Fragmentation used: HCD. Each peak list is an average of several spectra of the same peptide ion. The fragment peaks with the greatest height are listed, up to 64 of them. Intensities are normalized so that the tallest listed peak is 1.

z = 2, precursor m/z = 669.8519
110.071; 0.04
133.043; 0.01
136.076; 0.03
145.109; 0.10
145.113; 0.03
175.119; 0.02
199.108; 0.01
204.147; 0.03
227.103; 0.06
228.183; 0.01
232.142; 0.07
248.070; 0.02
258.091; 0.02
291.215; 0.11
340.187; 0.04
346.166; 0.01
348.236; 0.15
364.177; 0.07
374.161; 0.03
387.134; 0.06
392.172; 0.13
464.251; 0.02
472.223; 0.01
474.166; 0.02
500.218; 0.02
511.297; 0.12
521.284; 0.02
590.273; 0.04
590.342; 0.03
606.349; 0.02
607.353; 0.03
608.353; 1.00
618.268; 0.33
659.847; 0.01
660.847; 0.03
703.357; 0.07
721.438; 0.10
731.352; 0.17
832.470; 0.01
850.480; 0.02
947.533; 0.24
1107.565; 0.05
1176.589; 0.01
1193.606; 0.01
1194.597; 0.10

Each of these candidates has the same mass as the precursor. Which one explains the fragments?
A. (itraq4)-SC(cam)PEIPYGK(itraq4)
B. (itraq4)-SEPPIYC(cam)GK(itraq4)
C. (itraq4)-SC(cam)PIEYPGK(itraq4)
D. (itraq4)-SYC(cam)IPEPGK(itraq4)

A, peptide (itraq4)-SC(cam)PEIPYGK(itraq4).

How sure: secure, 99%
Peak labels:
133.043 → immonium C(cam)
136.076 → immonium Y
145.109 → intact tag
199.108 → internal-PE-CO
204.147 → a1
227.103 → internal-PE
232.142 → b1
258.091 → internal-C(cam)P
291.215 → y1
340.187 → internal-PEI
348.236 → y2
364.177 → a2
374.161 → b2-H2O
387.134 → internal-C(cam)PE
392.172 → b2
500.218 → internal-C(cam)PEI
511.297 → y3
590.273 → a4
590.342 → y4-H2O
608.353 → y4
618.268 → b4
660.847 → precursor-H2O++
703.357 → a5
721.438 → y5
731.352 → b5
832.470 → y6-H2O
850.480 → y6
947.533 → y7
1107.565 → y8